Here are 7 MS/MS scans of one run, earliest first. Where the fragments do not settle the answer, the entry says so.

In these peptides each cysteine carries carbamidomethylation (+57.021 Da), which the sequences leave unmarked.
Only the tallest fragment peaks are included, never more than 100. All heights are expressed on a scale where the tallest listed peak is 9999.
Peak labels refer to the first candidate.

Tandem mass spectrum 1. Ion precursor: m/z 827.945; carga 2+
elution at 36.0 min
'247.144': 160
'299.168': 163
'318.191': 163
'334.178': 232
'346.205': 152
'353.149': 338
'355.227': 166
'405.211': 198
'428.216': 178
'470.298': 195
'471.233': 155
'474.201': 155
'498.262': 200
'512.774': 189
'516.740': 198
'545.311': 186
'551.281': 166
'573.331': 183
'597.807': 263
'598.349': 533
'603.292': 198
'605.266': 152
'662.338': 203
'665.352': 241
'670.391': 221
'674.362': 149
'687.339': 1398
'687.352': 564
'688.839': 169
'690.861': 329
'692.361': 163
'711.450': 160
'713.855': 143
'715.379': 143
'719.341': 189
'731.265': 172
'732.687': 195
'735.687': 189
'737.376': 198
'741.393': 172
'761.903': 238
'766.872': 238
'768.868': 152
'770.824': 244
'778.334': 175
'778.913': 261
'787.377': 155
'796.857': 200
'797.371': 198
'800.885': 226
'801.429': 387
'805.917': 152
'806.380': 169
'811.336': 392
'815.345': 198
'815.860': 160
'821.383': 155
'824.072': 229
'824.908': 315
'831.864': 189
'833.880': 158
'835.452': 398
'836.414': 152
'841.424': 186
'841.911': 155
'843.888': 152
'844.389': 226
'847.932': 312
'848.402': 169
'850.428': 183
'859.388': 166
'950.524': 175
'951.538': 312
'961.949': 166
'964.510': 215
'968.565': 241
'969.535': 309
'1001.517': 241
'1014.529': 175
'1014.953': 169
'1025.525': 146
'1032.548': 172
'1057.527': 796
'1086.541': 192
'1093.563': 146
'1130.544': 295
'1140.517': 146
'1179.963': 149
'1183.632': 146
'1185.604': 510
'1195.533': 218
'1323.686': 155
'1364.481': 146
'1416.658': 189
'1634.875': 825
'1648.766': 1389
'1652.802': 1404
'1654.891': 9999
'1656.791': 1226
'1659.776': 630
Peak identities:
| m/z | ion |
|---|---|
| 470.30 | b4 |
| 598.35 | b5 |
| 687.34 | y7 |
| 951.54 | b8-NH3 |
| 968.57 | b8 |
| 1057.53 | y10 |
| 1185.60 | y11 |
| 1654.89 | parent |
Hits: {"KIEVQAWLPASDAAR": "tentative, 60%"}

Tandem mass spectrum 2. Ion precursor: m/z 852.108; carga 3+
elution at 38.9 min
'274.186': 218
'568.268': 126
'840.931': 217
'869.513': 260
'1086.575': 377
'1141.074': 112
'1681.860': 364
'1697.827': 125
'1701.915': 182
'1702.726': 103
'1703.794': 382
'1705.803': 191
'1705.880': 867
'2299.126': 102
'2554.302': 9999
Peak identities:
| m/z | ion |
|---|---|
| 274.19 | y2 |
| 1141.07 | b21 2+ |
| 2299.13 | y21 |
| 2554.30 | parent |
Hits: {"RVPAIASNAELAQELEDMRGEVR": "tentative, 60%"}

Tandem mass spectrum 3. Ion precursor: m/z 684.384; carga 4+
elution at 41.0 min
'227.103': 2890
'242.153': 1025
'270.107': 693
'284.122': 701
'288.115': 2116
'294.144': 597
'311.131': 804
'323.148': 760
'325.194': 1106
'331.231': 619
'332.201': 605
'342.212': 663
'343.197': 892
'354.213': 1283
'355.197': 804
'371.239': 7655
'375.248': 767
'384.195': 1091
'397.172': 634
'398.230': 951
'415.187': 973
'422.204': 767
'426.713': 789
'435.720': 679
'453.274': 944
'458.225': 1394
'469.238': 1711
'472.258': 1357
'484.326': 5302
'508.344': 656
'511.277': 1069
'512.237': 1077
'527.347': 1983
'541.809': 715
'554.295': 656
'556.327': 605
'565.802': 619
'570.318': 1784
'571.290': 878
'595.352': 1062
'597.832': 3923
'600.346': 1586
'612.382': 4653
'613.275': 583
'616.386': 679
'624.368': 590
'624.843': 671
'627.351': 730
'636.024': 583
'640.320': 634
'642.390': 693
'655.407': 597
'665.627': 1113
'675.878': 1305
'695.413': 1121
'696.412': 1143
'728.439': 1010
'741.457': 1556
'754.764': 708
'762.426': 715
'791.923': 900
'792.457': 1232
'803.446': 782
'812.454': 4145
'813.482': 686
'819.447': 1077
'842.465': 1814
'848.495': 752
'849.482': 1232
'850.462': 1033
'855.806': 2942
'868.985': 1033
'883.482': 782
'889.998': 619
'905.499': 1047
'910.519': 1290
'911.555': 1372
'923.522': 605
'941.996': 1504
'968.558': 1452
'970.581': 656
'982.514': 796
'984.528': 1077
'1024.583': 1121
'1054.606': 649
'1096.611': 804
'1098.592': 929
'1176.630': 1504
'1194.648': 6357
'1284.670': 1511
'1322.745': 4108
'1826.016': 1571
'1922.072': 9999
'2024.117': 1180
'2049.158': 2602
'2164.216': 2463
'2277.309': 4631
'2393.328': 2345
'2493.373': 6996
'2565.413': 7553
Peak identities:
| m/z | ion |
|---|---|
| 227.10 | int PE |
| 242.15 | b3 |
| 284.12 | int PEG |
| 342.21 | y6 2+ |
| 343.20 | b4 |
| 354.21 | y3-NH3 |
| 355.20 | int KPE |
| 371.24 | y3 |
| 453.27 | int PELL |
| 458.23 | b5 |
| 484.33 | y4 |
| 511.28 | b11-H2O 2+ |
| 512.24 | int PEGVE |
| 595.35 | y5-NH3 |
| 597.83 | y11 2+ |
| 612.38 | y5 |
| 624.84 | b13-NH3 2+ |
| 728.44 | int PELLFK |
| 762.43 | b15-NH3 2+ |
| 812.45 | y7 |
| 848.50 | y15 2+ |
| 968.56 | y9 |
| 1176.63 | y11-H2O |
| 1194.65 | y11 |
| 1322.75 | y12 |
| 1922.07 | y17 |
| 2164.22 | y20 |
| 2277.31 | y21 |
| 2493.37 | y23 |
Hits: {"GLATDLGGKPELLFKPEGVEAQLPVR": "confident, 99%"}
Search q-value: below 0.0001
Taxon: Caulobacter vibrioides

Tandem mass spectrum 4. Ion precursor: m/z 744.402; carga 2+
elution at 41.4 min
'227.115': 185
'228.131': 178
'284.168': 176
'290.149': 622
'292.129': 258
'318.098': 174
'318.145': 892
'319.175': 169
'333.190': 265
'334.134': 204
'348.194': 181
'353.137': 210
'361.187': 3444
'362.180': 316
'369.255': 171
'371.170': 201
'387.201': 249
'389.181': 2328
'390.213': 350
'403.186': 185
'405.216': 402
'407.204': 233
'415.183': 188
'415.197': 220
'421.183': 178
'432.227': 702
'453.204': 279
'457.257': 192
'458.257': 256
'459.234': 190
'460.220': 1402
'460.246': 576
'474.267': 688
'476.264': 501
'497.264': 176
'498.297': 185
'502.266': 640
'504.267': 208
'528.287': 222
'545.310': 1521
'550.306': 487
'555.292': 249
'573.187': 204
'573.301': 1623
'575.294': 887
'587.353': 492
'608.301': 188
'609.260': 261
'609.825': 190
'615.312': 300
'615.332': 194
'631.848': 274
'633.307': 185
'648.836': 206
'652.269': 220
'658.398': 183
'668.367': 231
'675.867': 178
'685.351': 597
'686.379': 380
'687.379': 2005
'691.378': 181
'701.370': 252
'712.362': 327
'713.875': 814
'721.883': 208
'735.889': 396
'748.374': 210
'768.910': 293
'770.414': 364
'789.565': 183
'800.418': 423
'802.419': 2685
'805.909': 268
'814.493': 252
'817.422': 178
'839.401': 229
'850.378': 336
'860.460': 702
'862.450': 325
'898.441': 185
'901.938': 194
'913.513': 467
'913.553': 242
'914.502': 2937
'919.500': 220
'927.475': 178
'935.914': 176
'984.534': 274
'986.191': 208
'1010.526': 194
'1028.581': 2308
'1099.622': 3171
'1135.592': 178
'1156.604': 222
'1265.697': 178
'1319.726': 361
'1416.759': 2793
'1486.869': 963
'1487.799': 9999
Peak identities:
| m/z | ion |
|---|---|
| 292.13 | int GYA |
| 318.15 | int PGY |
| 333.19 | y2 |
| 348.19 | int YAI |
| 361.19 | a4 |
| 371.17 | b4-H2O |
| 389.18 | b4 |
| 390.21 | y3 |
| 458.26 | y8 2+ |
| 460.22 | b5 |
| 502.27 | int PGYAI |
| 545.31 | a6 |
| 550.31 | y10 2+ |
| 555.29 | b6-H2O |
| 573.30 | b6 |
| 575.29 | y5 |
| 631.85 | y11 2+ |
| 668.37 | b7-H2O |
| 686.38 | b7 |
| 735.89 | parent-NH3 2+ |
| 800.42 | b8 |
| 802.42 | y7 |
| 913.51 | b9 |
| 1010.53 | b10-NH3 |
| 1028.58 | y9 |
| 1099.62 | y10 |
| 1319.73 | y12 |
| 1416.76 | y13 |
| 1487.80 | parent |
Hits: {"APGYAILNLNAGWK": "confident, 99%"}
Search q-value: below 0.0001
Taxon: Caulobacter vibrioides

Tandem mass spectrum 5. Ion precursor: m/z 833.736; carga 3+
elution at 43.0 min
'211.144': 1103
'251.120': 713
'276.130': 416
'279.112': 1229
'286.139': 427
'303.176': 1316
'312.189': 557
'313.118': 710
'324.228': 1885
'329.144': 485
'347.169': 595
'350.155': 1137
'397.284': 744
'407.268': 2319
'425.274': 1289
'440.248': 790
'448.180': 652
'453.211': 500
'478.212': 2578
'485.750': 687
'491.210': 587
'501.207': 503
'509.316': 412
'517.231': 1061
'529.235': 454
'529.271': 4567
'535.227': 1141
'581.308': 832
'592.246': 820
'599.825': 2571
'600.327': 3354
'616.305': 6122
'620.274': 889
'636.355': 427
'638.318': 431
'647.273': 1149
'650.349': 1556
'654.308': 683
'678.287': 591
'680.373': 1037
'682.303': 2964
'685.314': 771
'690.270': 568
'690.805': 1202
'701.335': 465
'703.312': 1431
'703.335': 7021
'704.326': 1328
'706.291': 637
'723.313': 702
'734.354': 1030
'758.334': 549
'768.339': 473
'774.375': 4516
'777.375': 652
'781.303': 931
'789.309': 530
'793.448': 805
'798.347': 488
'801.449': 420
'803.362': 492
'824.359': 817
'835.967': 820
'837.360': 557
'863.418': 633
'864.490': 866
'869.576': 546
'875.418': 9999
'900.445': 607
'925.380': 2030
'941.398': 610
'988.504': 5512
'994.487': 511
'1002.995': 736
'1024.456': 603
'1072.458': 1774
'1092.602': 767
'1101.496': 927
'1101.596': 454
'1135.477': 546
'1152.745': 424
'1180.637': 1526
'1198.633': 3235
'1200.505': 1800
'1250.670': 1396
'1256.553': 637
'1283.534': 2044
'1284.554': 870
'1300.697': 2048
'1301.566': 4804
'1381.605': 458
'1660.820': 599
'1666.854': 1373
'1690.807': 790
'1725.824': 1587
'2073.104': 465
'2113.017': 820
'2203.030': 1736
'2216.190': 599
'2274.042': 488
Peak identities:
| m/z | ion |
|---|---|
| 211.14 | int PI |
| 251.12 | a2 |
| 279.11 | b2 |
| 303.18 | y3 |
| 312.19 | int TPI |
| 324.23 | int PIL |
| 347.17 | int FAQ |
| 350.16 | b3 |
| 425.27 | int TPIL |
| 440.25 | int QTPI |
| 448.18 | int GFNE |
| 478.21 | b4 |
| 485.75 | y10-H2O 2+ |
| 517.23 | b5-H2O |
| 529.27 | y5 |
| 535.23 | b5 |
| 599.83 | y12 2+ |
| 600.33 | y12 2+ iso1 |
| 616.31 | y6 |
| 650.35 | y13 2+ |
| 654.31 | a6 |
| 682.30 | b6 |
| 685.31 | y7-H2O |
| 703.34 | y7 |
| 774.38 | y8 |
| 875.42 | y9 |
| 900.45 | y17-H2O 2+ |
| 925.38 | b8 |
| 988.50 | y10 |
| 1003.00 | y19-NH3 2+ |
| 1072.46 | b9 |
| 1101.60 | y11 |
| 1180.64 | y12-H2O |
| 1198.63 | y12 |
| 1200.51 | b10 |
| 1283.53 | b11-H2O |
| 1284.55 | b11-NH3 |
| 1301.57 | b11 |
| 1381.61 | b12-NH3 |
| 1725.82 | b15 |
Hits: {"MFAQGFNEFQTPILTASSPEGAR": "confident, 99%"}
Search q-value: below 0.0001
Taxon: Caulobacter vibrioides

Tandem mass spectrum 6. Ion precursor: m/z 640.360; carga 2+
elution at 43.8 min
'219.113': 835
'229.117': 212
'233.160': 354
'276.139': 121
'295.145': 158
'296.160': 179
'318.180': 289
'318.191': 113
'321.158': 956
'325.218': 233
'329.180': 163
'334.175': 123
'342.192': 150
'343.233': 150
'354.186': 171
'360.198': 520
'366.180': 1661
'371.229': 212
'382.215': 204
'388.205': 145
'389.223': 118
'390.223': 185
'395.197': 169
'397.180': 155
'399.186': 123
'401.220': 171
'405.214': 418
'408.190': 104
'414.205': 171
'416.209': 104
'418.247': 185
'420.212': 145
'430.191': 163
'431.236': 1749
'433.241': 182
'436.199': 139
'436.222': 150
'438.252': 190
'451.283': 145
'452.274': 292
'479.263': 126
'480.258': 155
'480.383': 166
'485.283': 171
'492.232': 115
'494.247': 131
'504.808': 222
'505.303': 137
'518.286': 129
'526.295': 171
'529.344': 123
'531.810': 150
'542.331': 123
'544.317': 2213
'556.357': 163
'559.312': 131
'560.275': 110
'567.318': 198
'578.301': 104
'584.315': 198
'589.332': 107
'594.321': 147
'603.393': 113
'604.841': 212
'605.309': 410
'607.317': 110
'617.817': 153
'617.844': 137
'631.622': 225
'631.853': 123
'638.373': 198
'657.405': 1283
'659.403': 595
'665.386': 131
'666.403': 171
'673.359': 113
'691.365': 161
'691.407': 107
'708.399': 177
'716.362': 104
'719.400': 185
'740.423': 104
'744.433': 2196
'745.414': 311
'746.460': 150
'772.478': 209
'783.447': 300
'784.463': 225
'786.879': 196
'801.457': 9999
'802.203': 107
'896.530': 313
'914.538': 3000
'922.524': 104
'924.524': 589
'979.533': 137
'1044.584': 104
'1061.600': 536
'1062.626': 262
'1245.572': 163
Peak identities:
| m/z | ion |
|---|---|
| 219.11 | b2 |
| 295.15 | int FF |
| 318.18 | int FIG |
| 360.20 | y3 |
| 366.18 | b3 |
| 371.23 | int IGSL |
| 405.21 | int FIGS |
| 414.21 | y4-NH3 |
| 431.24 | y4 |
| 479.26 | b4 |
| 544.32 | y5 |
| 604.84 | y11 2+ |
| 605.31 | b6-H2O |
| 631.85 | parent-NH3 2+ |
| 657.41 | y6 |
| 744.43 | y7 |
| 783.45 | y8-H2O |
| 801.46 | y8 |
| 896.53 | y9-H2O |
| 914.54 | y9 |
| 1044.58 | y10-NH3 |
| 1061.60 | y10 |
Hits: {"AFFIGSLIAQGR": "confident, 99%"}
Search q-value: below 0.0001
Taxon: Caulobacter vibrioides

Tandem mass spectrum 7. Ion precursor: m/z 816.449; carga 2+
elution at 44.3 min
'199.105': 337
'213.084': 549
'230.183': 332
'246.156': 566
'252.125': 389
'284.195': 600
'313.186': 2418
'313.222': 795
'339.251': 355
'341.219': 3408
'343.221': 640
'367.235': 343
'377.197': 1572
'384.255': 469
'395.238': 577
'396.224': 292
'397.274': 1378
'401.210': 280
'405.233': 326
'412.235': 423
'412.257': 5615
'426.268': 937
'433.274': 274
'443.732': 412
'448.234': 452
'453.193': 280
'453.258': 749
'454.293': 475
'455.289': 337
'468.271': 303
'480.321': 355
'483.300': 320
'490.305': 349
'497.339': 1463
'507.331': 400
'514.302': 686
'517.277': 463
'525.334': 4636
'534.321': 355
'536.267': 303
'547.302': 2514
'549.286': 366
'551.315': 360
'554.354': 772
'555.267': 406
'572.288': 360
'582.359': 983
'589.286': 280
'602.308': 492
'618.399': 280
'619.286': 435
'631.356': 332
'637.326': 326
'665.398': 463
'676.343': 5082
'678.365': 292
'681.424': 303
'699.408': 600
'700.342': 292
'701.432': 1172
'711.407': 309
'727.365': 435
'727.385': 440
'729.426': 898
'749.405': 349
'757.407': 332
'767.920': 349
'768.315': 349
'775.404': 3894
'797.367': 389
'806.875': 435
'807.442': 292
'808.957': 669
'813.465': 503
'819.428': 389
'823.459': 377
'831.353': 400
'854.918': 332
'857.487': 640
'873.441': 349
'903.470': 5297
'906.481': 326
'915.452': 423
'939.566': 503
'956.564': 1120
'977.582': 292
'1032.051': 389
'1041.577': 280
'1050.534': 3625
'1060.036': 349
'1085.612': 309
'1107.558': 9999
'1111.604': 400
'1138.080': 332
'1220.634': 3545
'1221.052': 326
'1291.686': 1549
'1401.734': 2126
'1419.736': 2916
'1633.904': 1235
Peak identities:
| m/z | ion |
|---|---|
| 246.16 | y2 |
| 313.19 | int LQA |
| 313.22 | a3 |
| 341.22 | b3 |
| 377.20 | y3 |
| 412.26 | b4 |
| 426.27 | int LQAL |
| 443.73 | y8-NH3 2+ |
| 507.33 | b5-H2O |
| 525.33 | b5 |
| 547.30 | y5 |
| 582.36 | b6 |
| 602.31 | y11-NH3 2+ |
| 676.34 | y6 |
| 701.43 | a7 |
| 711.41 | b7-H2O |
| 729.43 | b7 |
| 757.41 | y7-H2O |
| 775.40 | y7 |
| 807.44 | parent-H2O 2+ |
| 857.49 | b8 |
| 903.47 | y8 |
| 956.56 | b9 |
| 1050.53 | y9 |
| 1085.61 | b10 |
| 1107.56 | y10 |
| 1220.63 | y11 |
| 1291.69 | y12 |
| 1401.73 | y13-H2O |
| 1419.74 | y13 |
Hits: {"VLQALGFQVEGLMAR": "confident, 99%"}
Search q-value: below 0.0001
Taxon: Caulobacter vibrioides

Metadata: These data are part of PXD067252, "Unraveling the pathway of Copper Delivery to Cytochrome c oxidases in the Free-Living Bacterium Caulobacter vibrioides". The specimen is from Caulobacter vibrioides NA1000. Sample conditions: strain: NA1000; material: whole cells. Proteins were proteolysed with trypsin. The data come from timsTOF Pro.